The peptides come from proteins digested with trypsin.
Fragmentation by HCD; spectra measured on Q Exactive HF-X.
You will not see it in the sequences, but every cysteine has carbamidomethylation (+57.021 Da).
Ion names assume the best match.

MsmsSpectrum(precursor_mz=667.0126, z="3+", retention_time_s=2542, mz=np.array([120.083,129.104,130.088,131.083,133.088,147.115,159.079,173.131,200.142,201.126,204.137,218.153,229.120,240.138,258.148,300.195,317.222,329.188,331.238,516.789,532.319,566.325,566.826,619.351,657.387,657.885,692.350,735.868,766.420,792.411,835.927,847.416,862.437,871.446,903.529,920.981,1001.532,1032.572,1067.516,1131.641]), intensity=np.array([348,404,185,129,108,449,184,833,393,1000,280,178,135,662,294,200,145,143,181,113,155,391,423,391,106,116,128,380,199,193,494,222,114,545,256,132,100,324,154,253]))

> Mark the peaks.
147.115 (y1 +K), 204.137 (y2 +G), 317.222 (y3 +L), 532.319 (y6 +SGA), 619.351 (y7 +S), 766.420 (y8 +F), 1067.516 (y11 +DDA), 692.350 (y14^2 +TSK), 735.868 (y15^2 +S), 792.411 (y16^2 +L), 835.927 (y17^2 +S), 871.446 (y18^2 +A), 920.981 (y19^2 +V), 159.079 (b2 +GT), 258.148 (b3 +V), 329.188 (b4 +A), 129.104 (y1-H2O), 130.088 (y1-NH3), 300.195 (y3-NH3), 862.437 (y18-H2O^2), 240.138 (b3-H2O), 131.083 (a2), 120.083 (imm. F)

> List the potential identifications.
GTVASLSTSKDDAFSSGALGK
P(correct): 99%
Apparently also in the isolation window: SLVETDKIDLAK/2 at m/z 666.38, with 201.126 (b2), 218.153 (y2), 331.238 (y3), 903.529 (y8), 1001.532 (b9), 1032.572 (y9), 1131.641 (y10)